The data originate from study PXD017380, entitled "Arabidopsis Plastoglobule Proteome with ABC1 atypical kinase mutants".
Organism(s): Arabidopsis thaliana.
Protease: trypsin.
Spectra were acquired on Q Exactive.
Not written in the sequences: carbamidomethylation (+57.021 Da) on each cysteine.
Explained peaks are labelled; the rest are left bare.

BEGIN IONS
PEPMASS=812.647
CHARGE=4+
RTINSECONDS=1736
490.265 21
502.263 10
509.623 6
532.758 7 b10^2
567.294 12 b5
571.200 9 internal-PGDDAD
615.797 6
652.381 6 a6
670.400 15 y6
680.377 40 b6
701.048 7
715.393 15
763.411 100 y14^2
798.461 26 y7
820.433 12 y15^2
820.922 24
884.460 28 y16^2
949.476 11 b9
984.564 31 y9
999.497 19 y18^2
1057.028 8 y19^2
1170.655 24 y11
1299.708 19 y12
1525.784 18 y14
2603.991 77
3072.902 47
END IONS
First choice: TLQSHIPGDDADTEQNPEESVSVQGVNRPK
Estimated confidence: good
Modified residues: none
Calculated monoisotopic mass: 3246.5389 Da
Bond coverage: 14 of 29
Neutral mass: 3246.559 Da